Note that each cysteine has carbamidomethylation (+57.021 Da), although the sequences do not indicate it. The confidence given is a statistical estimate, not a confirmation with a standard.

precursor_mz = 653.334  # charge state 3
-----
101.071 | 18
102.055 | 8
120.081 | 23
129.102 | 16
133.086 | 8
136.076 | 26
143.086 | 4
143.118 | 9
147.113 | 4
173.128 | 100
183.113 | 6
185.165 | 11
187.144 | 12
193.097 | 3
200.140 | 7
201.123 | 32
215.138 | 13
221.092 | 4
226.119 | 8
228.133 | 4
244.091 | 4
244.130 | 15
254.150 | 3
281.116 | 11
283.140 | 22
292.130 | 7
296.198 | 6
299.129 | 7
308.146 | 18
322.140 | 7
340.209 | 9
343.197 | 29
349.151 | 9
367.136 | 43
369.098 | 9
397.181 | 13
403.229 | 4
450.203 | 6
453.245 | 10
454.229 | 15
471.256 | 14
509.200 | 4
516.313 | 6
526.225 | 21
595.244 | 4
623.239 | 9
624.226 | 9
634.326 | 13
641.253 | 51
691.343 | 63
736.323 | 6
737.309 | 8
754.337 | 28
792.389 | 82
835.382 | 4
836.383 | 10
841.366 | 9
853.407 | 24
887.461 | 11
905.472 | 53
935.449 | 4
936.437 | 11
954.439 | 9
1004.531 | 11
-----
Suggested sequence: SLPGQNEDLVLTGYQVD(-h2o)K (prob. 90%)
Mods: dehydration on D17 | Bonds covered: 11 of 17 | Protein match: Cystatin-A (CSTA, P01040) | Protein positions: 72-89 | Organism: Homo sapiens
Identified fragments: 173.13: a2; 792.39: y7; 691.34: y6; 905.47: y8; 641.25: internal-PGQNED; 201.12: b2; 343.20: y3; 136.08: imm(Y); 283.14: internal-PGQ; 526.23: internal-PGQNE; 101.07: imm(Q); 129.10: y1-H2O; 244.13: y2; 454.23: y4-NH3; 471.26: y4; 215.14: internal-LT; 397.18: internal-PGQN; 634.33: y5; 187.14: internal-LT-CO; 887.46: y8-H2O; 1004.53: y9; 936.44: b9-H2O; 453.25: y8^2; 349.15: internal-GYQ; 841.37: b8; 954.44: b9; 102.06: imm(E); 226.12: y2-H2O; 292.13: internal-YQ; 322.14: internal-TGY; 200.14: internal-QV-CO; 183.11: b2-H2O; 244.09: internal-NE; 147.11: y1; 228.13: internal-QV; 221.09: internal-GY; 193.10: internal-GY-CO

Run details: Sample: Homo sapiens. Conditions of this sample: material: skin stratum corneum (tape strip); clinical group: normal skin. The proteins had been digested by trypsin. Instrument used: Q Exactive. Fragmentation used: HCD.